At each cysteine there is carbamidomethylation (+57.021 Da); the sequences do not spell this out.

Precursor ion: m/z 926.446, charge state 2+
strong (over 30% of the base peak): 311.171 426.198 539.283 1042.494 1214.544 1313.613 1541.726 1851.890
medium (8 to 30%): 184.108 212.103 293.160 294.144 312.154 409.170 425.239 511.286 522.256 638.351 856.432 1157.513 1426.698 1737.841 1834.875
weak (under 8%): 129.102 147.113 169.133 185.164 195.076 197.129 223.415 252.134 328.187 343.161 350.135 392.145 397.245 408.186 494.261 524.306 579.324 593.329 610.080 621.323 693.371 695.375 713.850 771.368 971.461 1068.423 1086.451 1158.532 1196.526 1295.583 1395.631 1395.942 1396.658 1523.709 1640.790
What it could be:
1. NPVDIVGDADYNRFEK	0.99
Modified residues: none; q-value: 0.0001; Precursor neutral mass: 1850.877 Da; Residues the ladder does not order: R13-E15
Fragment ions: 1214.544 [y10], 426.198 [b4], 1313.613 [y11], 1541.726 [y13], 1851.890 [precursor], 1042.494 [y8], 539.283 [b5], 311.171 [b3], 1426.698 [y12], 212.103 [b2], 294.144 [b3-17], 312.154 [int. PVD], 856.432 [y6], 409.170 [b4-17], 522.256 [b5-17], 511.286 [a5], 1737.841 [y15], 425.239 [int. PVDI], 184.108 [a2], 638.351 [b6], 293.160 [b3-18], 1157.513 [y9], 195.076 [b2-17], 169.133 [int. PV-28], 343.161 [int. VGDA], 1640.790 [y14], 328.187 [int. VDI], 1196.526 [y10-18], 693.371 [y5], 621.323 [b6-17], 147.113 [y1], 971.461 [y7], 1523.709 [y13-18], 197.129 [int. PV], 408.186 [b4-18], 524.306 [int. PVDIV], 771.368 [y13(2+)], 129.102 [y1-18], 695.375 [b7], 713.850 [y12(2+)], 579.324 [y4], 350.135 [int. ADY]

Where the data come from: Sample origin: Nitrososphaera viennensis EN76. Sample details: strain: EN76; material: cells; treatment: copper limitation (TETA chelator); time: 13 days; extract: TRIzol protein extract. Digestion: trypsin. The instrument used was Q Exactive Plus. Where isotope peaks gave a fragment's charge, it was converted to its singly charged m/z.